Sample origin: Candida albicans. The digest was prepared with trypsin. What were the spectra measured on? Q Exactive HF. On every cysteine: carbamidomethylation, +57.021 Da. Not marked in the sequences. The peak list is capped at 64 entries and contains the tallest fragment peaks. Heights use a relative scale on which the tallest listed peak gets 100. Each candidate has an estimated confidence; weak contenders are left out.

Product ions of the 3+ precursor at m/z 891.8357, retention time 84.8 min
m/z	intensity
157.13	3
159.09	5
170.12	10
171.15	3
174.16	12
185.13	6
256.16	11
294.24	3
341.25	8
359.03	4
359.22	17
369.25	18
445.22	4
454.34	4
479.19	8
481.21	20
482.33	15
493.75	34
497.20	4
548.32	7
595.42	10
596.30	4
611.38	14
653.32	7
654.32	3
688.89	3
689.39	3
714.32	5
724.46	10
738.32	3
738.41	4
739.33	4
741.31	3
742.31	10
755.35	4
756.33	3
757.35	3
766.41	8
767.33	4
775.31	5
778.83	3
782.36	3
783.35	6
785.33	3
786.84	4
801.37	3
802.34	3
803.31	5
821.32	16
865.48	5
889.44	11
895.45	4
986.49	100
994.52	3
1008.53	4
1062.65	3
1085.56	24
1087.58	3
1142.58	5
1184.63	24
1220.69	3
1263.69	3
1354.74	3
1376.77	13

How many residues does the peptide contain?
25 residues long.

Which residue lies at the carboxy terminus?
Arginine (R)

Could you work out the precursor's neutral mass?
The neutral mass is 2672.485 Da, from (m/z − 1.00728) × 3.

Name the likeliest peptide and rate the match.
IAAILLEPIQGEAGIVVPPEDYLPR
Estimated confidence: secure

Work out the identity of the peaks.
[(548.32, "y4"), (889.44, "y7"), (445.22, "y7^2"), (986.49, "y8"), (493.75, "y8^2"), (1085.56, "y9"), (1184.63, "y10"), (1354.74, "y12"), (185.13, "b2"), (256.16, "b3"), (369.25, "b4"), (482.33, "b5"), (595.42, "b6"), (724.46, "b7"), (1062.65, "b10"), (1376.77, "b14"), (1087.58, "y20-18^2"), (157.13, "a2"), (341.25, "a4"), (454.34, "a5"), (596.30, "int(PIQGEA)")]